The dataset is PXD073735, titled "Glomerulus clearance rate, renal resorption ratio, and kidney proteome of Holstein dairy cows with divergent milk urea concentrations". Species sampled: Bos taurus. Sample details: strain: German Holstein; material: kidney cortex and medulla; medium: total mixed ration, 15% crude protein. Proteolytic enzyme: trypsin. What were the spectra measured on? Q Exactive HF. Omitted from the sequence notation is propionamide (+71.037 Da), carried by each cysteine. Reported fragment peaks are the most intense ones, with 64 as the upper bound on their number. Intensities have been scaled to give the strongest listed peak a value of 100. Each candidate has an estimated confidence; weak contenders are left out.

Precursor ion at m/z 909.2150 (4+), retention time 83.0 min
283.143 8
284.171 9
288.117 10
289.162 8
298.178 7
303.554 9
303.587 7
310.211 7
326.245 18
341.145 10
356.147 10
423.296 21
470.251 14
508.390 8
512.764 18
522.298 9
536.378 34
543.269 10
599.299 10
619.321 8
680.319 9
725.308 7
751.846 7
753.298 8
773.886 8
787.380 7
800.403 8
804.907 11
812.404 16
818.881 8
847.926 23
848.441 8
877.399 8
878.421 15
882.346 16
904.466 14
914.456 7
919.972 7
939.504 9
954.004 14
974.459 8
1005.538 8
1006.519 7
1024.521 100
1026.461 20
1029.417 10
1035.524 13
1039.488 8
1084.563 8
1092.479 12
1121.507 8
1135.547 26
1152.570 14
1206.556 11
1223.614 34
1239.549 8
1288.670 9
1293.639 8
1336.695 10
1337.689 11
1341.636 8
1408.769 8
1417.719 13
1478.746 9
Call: VLLPIPDQEGPEEFYVLSEAALAQPQSLEWHK (99%)
Modified residues: none
Theoretical neutral mass: 3632.8403 Da
Bond coverage: 16 of 31
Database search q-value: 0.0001
From protein: UBX domain-containing protein 6 (UBXN6, Q2KIJ6)
Residues: 226-257
Ions assigned:
284.171,y2
288.117,int(SEA)
326.245,b3
341.145,int(PDQ)
356.147,int(PEE)
423.296,b4
470.251,y3
512.764,y8++
536.378,b5
599.299,y4
680.319,int(PIPDQE)
847.926,y15++
904.466,y16++
954.004,y17++
1006.519,y8-H2O
1024.521,y8
1035.524,y18++
1135.547,y9-NH3
1152.570,y9
1223.614,y10
1288.670,b12
1336.695,y11
1337.689,y11 isotope
1417.719,b13